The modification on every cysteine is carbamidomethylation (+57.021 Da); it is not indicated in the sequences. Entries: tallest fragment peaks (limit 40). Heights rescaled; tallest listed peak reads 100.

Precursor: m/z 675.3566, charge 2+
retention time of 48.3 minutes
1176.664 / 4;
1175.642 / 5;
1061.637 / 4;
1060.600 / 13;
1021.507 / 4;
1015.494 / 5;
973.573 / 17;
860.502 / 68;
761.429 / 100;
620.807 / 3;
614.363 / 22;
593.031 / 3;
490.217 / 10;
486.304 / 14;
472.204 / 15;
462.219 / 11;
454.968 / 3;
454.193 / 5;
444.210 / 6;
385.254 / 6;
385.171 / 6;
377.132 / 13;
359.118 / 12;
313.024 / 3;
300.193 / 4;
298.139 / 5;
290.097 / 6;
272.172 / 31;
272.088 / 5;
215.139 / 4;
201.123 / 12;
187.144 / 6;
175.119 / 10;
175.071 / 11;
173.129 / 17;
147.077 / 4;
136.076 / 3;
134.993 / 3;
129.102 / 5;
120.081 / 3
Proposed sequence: SSN[Deamidated]SLVFQTLPR (almost certain)
Formula: C59H96N16O20; Theoretical neutral mass: 1348.6987 Da; Error: -0.0 ppm; Protein: Ribonucleases P/MRP protein subunit POP1 (POP1, Q99575); Location: 126-137; Residues the ladder does not order: none
Peaks accounted for:
immonium F: 120.081
a_2: 147.077
internal SL-28: 173.129
b_2: 175.071
y_1: 175.119
internal TL-28: 187.144
internal SL: 201.123
internal TL: 215.139
b_3-18: 272.088
y_2: 272.172
b_3: 290.097
internal SLV: 300.193
b_4-18: 359.118
b_4: 377.132
y_3: 385.254
a_5: 462.219
b_5-18: 472.204
y_4: 486.304
b_5: 490.217
y_5: 614.363
y_6: 761.429
y_7: 860.502
y_8: 973.573
y_9: 1060.600
y_10: 1175.642

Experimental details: Taxonomy: Homo sapiens. The digesting enzyme was trypsin. Fragmentation was carried out by HCD.